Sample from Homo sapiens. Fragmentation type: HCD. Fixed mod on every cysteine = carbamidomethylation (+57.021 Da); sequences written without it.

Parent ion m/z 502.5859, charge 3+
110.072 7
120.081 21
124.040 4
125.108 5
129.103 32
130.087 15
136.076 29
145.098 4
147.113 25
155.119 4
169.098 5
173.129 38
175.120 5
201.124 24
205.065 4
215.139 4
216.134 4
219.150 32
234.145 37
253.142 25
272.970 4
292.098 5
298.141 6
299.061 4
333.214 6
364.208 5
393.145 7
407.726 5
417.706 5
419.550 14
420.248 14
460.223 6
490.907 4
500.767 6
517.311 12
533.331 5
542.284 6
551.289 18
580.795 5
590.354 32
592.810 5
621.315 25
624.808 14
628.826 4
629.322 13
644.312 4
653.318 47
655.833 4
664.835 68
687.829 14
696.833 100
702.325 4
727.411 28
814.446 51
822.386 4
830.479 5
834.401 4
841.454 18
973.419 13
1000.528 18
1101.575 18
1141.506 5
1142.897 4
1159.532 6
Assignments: 147.113: y1 +K | 234.145: y2 +S | 333.214: y3 +V | 420.248: y4 +S | 533.331: y5 +L | 590.354: y6 +G | 727.411: y7 +H | 364.208: y7++ | 814.446: y8 +S | 407.726: y8++ | 1000.528: y9 +W | 500.767: y9++ | 1101.575: y10 +T | 551.289: y10++ | 624.808: y11++ +M[Oxidation] | 653.318: y12++ +G | 696.833: y13++ +S | 201.124: b2 +LS | 973.419: b9 | 129.103: y1-H2O | 130.087: y1-NH3 | 216.134: y2-H2O | 542.284: y10-H2O++ | 592.810: y11-CH4SO++ | 621.315: y12-CH4SO++ | 644.312: y12-H2O++ | 664.835: y13-CH4SO++ | 687.829: y13-H2O++ | 173.129: a2 | 205.065: GM[Oxidation] internal | 292.098: SGM[Oxidation] internal | 393.145: SGM[Oxidation]T internal | 110.072: Imm-H
Peptide call: LSGM[Oxidation]TWSHGLSVSK
ID confidence: very high, 99%
Mods: oxidation on M4 | Chemical formula: C65H104N18O21S | Monoisotopic mass: 1504.7344 Da | Precursor error: +1.0 ppm | Share of listed intensity explained: 72% | Bond coverage: 13 of 13 | Source protein: Serpin B4 (SERPINB4, P48594) | Organism: Homo sapiens | Observed mass: 1504.736 Da | Order taken from the database: none